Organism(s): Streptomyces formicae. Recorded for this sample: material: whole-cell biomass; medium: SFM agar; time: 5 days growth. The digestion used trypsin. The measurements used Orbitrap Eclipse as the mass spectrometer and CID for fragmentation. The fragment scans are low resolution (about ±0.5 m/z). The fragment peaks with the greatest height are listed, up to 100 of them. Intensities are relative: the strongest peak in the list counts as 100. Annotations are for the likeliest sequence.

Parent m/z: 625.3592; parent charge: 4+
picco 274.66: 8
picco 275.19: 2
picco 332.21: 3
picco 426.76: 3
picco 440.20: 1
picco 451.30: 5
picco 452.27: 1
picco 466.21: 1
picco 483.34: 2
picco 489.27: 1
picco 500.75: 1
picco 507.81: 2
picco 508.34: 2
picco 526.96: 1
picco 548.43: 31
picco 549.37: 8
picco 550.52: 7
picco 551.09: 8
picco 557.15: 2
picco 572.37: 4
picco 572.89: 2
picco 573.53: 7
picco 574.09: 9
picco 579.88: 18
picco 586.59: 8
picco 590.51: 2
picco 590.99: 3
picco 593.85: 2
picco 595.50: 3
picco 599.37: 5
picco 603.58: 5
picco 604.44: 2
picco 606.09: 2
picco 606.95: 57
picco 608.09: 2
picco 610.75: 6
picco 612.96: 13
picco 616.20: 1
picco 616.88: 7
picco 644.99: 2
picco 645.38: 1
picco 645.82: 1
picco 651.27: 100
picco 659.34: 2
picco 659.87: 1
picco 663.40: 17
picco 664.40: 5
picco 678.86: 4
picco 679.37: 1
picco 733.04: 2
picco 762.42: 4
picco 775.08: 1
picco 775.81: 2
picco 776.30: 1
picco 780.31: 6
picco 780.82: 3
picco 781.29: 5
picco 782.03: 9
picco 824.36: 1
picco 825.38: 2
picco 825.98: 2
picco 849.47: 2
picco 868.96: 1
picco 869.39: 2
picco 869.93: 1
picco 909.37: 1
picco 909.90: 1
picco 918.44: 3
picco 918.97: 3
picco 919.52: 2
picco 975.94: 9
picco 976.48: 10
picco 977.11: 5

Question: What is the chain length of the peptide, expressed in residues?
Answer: 15 residues in total.

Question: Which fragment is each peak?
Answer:
| m/z | ion |
|---|---|
| 451.30 | y1 |
| 548.43 | y2 |
| 274.66 | y2++ |
| 663.40 | y3 |
| 332.21 | y3++ |
| 762.42 | y4 |
| 426.76 | b2++ |
| 595.50 | b5++ |
| 579.88 | b11+++ |
| 918.44 | b12++ |
| 612.96 | b12+++ |
| 976.48 | b13++ |
| 651.27 | b13+++ |
| 586.59 | b5-H2O++ |
| 452.27 | y1 isotope |
| 549.37 | y2 isotope |
| 664.40 | y3 isotope |

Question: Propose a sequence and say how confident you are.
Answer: {"(+304.21)-K(+304.21)DTHVQFGGASVDPK(+304.21)": 0.99}

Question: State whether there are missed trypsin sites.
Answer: 1 missed: after K1.

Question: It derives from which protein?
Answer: Multimodular transpeptidase-transglycosylase (KY5_4042c, A0A291QB82), residues 467 to 481.